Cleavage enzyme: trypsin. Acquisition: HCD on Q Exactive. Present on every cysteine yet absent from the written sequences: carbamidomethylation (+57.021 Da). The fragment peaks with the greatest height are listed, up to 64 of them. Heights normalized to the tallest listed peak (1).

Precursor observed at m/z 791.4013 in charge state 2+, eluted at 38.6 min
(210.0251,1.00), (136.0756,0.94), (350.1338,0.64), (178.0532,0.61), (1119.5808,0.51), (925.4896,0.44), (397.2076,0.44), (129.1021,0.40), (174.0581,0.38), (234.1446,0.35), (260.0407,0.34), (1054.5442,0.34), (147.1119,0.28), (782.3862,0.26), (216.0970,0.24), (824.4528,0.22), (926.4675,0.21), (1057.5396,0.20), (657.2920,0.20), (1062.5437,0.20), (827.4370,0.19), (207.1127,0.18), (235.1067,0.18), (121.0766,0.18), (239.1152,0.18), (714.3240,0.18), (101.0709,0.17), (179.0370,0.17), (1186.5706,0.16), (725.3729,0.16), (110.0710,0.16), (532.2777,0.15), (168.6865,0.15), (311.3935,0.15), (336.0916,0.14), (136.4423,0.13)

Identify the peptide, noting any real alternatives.
YADIGHTVSLQYSK
Estimated confidence: confident, 99%

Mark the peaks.
136.0756 (Imm-Y) | 350.1338 (b3) | 1119.5808 (y10) | 925.4896 (y8) | 397.2076 (y3) | 129.1021 (y1-H2O) | 234.1446 (y2) | 147.1119 (y1) | 782.3862 (prec-H2O++) | 824.4528 (y7) | 1057.5396 (b10) | 657.2920 (b6) | 1062.5437 (y9) | 207.1127 (a2) | 235.1067 (b2) | 239.1152 (internal HT) | 101.0709 (Imm-Q) | 725.3729 (y6) | 110.0710 (Imm-H)

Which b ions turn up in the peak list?
b2, b3, b6 and b10.

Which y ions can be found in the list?
y1, y2, y3, y6, y7, y8, y9 and y10.